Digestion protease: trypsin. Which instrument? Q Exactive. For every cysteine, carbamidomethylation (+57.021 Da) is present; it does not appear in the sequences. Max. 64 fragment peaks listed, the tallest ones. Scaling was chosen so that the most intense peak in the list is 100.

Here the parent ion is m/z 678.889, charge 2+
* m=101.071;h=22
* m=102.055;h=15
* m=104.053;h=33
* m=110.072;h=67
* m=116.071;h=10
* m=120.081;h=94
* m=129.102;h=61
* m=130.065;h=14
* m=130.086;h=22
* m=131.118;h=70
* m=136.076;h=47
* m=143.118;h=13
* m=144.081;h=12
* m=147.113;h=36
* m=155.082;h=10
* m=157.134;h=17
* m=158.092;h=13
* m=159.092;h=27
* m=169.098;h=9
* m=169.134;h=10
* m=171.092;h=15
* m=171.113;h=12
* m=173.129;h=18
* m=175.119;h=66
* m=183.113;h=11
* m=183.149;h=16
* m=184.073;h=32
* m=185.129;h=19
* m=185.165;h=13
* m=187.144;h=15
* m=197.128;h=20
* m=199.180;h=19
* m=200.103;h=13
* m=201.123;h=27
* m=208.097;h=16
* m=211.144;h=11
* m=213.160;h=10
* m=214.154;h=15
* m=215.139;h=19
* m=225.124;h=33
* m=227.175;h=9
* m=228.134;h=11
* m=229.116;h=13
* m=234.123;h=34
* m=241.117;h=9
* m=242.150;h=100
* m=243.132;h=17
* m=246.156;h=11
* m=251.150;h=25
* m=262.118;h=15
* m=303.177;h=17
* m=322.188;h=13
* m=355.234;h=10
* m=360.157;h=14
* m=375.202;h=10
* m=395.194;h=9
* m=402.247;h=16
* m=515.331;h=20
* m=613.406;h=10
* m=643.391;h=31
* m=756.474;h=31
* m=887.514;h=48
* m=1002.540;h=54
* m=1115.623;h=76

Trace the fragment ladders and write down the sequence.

The precursor at m/z 678.889, charge 2+, has a neutral mass of 1355.763 Da.

y series (read from the C-terminus; start 19.018, water plus a proton):
y1 175.119: +156.101 = R
y2 303.177: +128.058 = Q
y3 402.247: +99.070 = V
y4 515.331: +113.084 = L/I
y5 643.391: +128.060 = Q
y6 756.474: +113.083 = L/I
y7 887.514: +131.040 = M
y8 1002.540: +115.026 = D
y9 1115.623: +113.083 = L/I
The last y ion falls 241.15 short of MH+, which corresponds to possibly L/I + Q

b series, reading in from the N-terminus, initial value a proton (1.007):
b2 242.150: +241.143 = possibly L/I + Q
b3 355.234: +113.084 = L/I

What the steps support is <241.143>LDMLQLVQR; they leave the rest open. Leu and Ile weigh the same, so both are written L.

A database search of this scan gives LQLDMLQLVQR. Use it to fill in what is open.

The gap of 241.143 is LQ, calculated 241.143.
The peptide's calculated mass is 1355.760 Da.

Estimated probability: 0.99
Labelled peaks:
101.071: Imm-Q
104.053: Imm-M
158.092: y1-NH3
175.119: y1
214.154: a2
225.124: b2-NH3
242.150: b2
303.177: y2
355.234: b3
360.157: internal LDM
402.247: y3
515.331: y4
643.391: y5
756.474: y6
887.514: y7
1002.540: y8
1115.623: y9